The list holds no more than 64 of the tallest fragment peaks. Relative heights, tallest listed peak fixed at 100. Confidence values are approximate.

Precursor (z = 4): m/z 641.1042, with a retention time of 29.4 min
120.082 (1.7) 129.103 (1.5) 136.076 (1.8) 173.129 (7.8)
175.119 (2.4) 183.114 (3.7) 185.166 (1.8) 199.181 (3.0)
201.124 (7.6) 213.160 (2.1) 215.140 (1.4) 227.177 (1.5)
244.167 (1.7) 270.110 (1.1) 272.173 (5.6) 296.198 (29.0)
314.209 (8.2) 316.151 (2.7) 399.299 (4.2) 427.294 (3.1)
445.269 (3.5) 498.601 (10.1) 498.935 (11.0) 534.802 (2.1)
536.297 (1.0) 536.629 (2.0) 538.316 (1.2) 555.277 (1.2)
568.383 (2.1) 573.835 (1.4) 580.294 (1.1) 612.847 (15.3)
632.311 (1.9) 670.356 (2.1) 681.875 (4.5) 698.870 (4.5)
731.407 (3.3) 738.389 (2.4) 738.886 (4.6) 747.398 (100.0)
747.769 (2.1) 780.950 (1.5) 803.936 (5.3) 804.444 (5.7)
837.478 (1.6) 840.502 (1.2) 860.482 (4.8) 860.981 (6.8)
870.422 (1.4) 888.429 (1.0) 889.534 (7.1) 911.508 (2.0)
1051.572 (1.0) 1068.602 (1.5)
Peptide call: SIDLGDTSVIVVSEASVPSHPVKPK
ID confidence: 0.90
PTMs: none | Elemental formula: C113H189N29O38 | Precursor mass error: +5.0 ppm | Source protein: Uncharacterized protein involved in exopolysaccharide biosynthesis (SAMN02745219_03211, A0A1M6LQ02) | Protein positions: 366-390 | Neutral mass: 2560.388 Da | Order not shown by the fragments: S1-I2, L4-V9, S13-E14, S16-V17, P18-H20, P21-K23, P24-K25
Fragment assignments: {"a2": 173.129, "b2": 201.124, "y8": 889.534, "y13^2": 681.875, "b2-H2O": 183.114, "y8^2": 445.269, "y14^2": 731.407, "b3": 316.151, "y5": 568.383, "y2": 244.167, "y16^2": 837.478, "y15^2": 780.950, "y1-H2O": 129.103, "y11^2": 573.835, "b9-H2O": 870.422, "y10^2": 538.316, "b9": 888.429}

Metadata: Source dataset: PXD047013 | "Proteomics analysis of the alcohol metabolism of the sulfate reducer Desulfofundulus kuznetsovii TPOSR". The origin of the sample is Desulfofundulus sp. TPOSR. The protein sample was treated with trypsin for digestion. The fragmentation method was HCD, and the measurements were made on Orbitrap Exploris 480.